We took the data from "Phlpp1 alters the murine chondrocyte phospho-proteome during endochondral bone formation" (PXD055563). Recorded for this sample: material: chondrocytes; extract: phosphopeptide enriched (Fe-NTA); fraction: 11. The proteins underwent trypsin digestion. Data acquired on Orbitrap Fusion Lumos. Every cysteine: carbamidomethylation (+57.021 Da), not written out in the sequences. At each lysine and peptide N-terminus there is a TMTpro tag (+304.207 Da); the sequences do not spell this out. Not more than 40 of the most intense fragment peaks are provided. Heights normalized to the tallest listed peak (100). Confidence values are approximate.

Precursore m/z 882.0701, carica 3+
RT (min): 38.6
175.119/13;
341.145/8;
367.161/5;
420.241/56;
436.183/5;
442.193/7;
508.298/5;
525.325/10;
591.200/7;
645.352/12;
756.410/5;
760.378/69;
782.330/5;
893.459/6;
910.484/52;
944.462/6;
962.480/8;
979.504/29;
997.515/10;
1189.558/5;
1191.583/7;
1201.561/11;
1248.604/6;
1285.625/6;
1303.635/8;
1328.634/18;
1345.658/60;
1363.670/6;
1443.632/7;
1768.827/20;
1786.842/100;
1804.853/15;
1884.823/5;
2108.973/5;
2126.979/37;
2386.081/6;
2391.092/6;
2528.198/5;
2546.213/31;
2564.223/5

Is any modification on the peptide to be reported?
Yes, as follows: phosphorylation on S13.

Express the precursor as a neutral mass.
A neutral mass of 2643.188 Da follows from (m/z − 1.00728) × 3.

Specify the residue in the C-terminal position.
Arginine, i.e. R.

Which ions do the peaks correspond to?
m/z 175.119: y1
m/z 341.145: int(PQD)
m/z 367.161: int(PGPD)
m/z 420.241: b1
m/z 442.193: int(PSQE)
m/z 508.298: y4-17
m/z 525.325: y4
m/z 645.352: b3
m/z 756.410: y7
m/z 760.378: b4
m/z 893.459: y9-17
m/z 910.484: y9
m/z 944.462: b6
m/z 979.504: y10-98
m/z 1191.583: y12-98
m/z 1201.561: b8
m/z 1248.604: y13-98
m/z 1345.658: y14-98
m/z 1443.632: y14
m/z 1786.842: y18-98
m/z 1884.823: y18
m/z 2126.979: y21-98

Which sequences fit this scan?
DPQDPSQEPGPDS(+79.97)PGGSSPPRR
Confidence in the match: 99%
Other candidates: none

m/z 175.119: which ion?
That's y1 at m/z 175.119, in other words the last residue (R), charge 1+.

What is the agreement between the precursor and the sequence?
With a calculated m/z of 882.0702, the error comes to -0.1 ppm.

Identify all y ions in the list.
y1, y4, y7, y9, y14 and y18.

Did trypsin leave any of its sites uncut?
1, on the C-terminal side of R21.